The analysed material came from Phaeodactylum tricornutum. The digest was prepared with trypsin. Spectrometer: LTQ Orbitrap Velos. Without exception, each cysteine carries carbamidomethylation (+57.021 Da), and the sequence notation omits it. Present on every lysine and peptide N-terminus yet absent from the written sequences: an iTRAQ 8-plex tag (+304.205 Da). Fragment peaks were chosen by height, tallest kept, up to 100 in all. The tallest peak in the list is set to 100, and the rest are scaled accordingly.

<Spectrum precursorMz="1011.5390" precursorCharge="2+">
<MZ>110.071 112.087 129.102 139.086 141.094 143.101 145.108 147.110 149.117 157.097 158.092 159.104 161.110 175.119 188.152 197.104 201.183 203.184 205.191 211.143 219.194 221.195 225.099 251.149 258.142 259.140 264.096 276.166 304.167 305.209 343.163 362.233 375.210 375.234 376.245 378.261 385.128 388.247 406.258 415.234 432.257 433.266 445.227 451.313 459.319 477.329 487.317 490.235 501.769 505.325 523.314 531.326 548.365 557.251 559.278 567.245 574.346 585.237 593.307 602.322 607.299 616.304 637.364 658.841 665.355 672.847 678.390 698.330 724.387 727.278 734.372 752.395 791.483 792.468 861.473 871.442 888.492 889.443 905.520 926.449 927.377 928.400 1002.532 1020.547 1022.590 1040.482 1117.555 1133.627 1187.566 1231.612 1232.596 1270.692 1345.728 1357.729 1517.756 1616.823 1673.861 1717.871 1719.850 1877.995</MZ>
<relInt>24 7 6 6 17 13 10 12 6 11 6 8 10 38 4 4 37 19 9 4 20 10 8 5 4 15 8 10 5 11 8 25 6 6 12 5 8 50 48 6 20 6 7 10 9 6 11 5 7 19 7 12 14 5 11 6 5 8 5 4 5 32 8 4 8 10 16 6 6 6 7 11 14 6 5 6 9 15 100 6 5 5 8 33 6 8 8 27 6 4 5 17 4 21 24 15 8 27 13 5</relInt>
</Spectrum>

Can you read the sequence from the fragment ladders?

Precursor m/z = 1011.5390, charge = 2+, neutral mass = 2021.063 Da.

y series | from C-terminus | start H2O + H+ (19.018):
y1 175.119: +156.101 = R
y2 276.166: +101.047 = T
y3 375.234: +99.068 = V
y4 432.257: +57.023 = G
y5 531.326: +99.069 = V
y6 678.390: +147.064 = F
y7 791.483: +113.093 = L/I
y8 905.520: +114.037 = N
y9 1020.547: +115.027 = D
y10 1133.627: +113.080 = L/I
y11 1270.692: +137.065 = H
y12 1357.729: +87.037 = S
y13 1517.756: +160.027 = C(+57.02)
y14 1616.823: +99.067 = V
Last y ion to whole peptide (MH+): 405.25 = T with the terminal +304.21

b series, read from the N-terminus, beginning at a proton (1.007):
b1 406.258: +405.251 = T with the terminal +304.21
b2 505.325: +99.067 = V
b3 665.355: +160.030 = C(+57.02)
b4 752.395: +87.040 = S
b5 889.443: +137.048 = H
b6 1002.532: +113.089 = L/I
b7 1117.555: +115.023 = D
b8 1231.612: +114.057 = N

The spectrum is assigned to TVCSHIDNLFVGVTR, calculated mass 2021.067 Da. The steps do not tell L from I, so the letters chosen there are not shown by the ladders.

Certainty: 0.99
What each peak is: 110.071: immonium H | 112.087: immonium R-NH3 | 129.102: internal-VG-CO | 157.097: internal-VG | 158.092: y1-NH3 | 175.119: y1 | 197.104: internal-SH-CO | 225.099: internal-SH | 251.149: internal-HI | 258.142: internal-GVT | 259.140: y2-NH3 | 276.166: y2 | 304.167: internal-FVG | 343.163: internal-IDN | 375.234: y3 | 378.261: a1 | 385.128: internal-CSH | 406.258: b1 | 415.234: y4-NH3 | 432.257: y4 | 477.329: a2 | 487.317: b2-H2O | 501.769: y9-H2O++ | 505.325: b2 | 531.326: y5 | 559.278: b7++ | 607.299: b8-H2O++ | 616.304: b8++ | 637.364: a3 | 665.355: b3 | 672.847: b9++ | 678.390: y6 | 734.372: b4-H2O | 752.395: b4 | 791.483: y7 | 871.442: b5-H2O | 888.492: y8-NH3 | 889.443: b5 | 905.520: y8 | 1002.532: b6 | 1020.547: y9 | 1117.555: b7 | 1133.627: y10 | 1231.612: b8 | 1270.692: y11 | 1357.729: y12 | 1517.756: y13 | 1616.823: y14